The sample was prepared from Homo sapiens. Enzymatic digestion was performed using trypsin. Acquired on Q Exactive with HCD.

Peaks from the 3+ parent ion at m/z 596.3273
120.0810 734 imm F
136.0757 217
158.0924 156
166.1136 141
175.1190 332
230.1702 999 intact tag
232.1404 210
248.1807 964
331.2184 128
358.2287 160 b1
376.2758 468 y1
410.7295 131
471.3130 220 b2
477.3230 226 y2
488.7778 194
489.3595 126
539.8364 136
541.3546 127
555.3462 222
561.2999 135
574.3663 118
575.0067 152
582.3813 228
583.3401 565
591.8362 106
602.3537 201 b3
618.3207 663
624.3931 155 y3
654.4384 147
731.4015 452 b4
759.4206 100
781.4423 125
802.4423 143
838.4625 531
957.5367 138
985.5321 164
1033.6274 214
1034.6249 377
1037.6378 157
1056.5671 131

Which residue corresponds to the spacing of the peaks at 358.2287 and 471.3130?
Gap: 113.0843 | Match: leucine or isoleucine (L/I) | Residue mass: 113.0841

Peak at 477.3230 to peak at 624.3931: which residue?
Spacing 147.0701 -> phenylalanine (F), residue mass 147.0684.

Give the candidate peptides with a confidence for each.
(+229.16)-QLMETTTEFTK(+229.16) (99%)

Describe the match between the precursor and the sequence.
Calc. m/z 596.3269, error +0.7 ppm.

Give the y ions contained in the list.
y1, y2 and y3.